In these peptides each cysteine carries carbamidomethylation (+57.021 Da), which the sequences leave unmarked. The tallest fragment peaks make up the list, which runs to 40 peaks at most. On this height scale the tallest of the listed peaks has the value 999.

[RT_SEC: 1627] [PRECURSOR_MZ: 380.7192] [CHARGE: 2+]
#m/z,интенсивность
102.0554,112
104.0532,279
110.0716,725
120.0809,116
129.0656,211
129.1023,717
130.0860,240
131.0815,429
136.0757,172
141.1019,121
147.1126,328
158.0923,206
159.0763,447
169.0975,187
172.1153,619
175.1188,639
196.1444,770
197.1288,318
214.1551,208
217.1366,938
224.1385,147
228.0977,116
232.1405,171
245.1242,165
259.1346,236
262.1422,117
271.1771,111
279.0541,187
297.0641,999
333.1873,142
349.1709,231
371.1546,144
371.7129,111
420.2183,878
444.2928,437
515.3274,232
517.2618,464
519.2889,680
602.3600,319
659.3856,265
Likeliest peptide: TGSAGVIR
Probability: 0.99
Molecular formula: C31H57N11O11
Monoisotopic mass: 759.4239 Da
Explained intensity: 24%
Bonds covered: 5 of 7
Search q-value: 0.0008
Residues the ladder does not order: G5-I7
Marked peaks: 175.12: y1; 444.29: y4; 515.33: y5; 602.36: y6; 659.39: y7; 159.08: b2; 158.09: y1-NH3; 271.18: y2-NH3; 228.10: b3-H2O; 131.08: a2; 371.71: prec-H2O²⁺

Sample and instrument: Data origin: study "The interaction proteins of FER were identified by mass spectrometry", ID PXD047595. Derived from Arabidopsis thaliana. The sample was digested using trypsin. Precursors were fragmented using HCD; instrument: Q Exactive Plus.